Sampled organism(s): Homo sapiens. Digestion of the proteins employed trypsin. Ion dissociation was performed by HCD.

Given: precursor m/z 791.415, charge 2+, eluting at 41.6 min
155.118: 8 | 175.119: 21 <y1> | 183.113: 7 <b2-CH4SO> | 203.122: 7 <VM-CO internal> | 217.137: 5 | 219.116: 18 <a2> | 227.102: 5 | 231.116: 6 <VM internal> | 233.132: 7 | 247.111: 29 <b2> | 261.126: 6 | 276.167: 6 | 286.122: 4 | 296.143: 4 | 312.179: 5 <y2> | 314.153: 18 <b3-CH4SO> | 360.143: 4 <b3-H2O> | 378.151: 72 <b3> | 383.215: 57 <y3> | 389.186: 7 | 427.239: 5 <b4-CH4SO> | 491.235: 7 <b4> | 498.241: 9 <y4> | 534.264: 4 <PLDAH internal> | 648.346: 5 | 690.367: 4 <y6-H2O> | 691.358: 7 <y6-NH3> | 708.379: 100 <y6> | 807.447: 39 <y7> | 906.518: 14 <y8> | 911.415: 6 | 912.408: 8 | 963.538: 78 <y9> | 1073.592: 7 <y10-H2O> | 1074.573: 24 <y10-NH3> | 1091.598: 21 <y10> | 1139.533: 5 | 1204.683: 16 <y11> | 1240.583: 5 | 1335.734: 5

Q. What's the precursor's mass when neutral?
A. 1580.815 Da, where the mass equals 2 times (m/z − 1.00728).

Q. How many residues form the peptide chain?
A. It has 14 residues.

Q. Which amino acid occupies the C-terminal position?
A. R, arginine.

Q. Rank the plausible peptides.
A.
  M[Oxidation]VMLQGVVPLDAHR - very likely

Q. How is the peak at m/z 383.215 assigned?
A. m/z 383.215 corresponds to y3, i.e. the last 3 residues (AHR), charge 1+.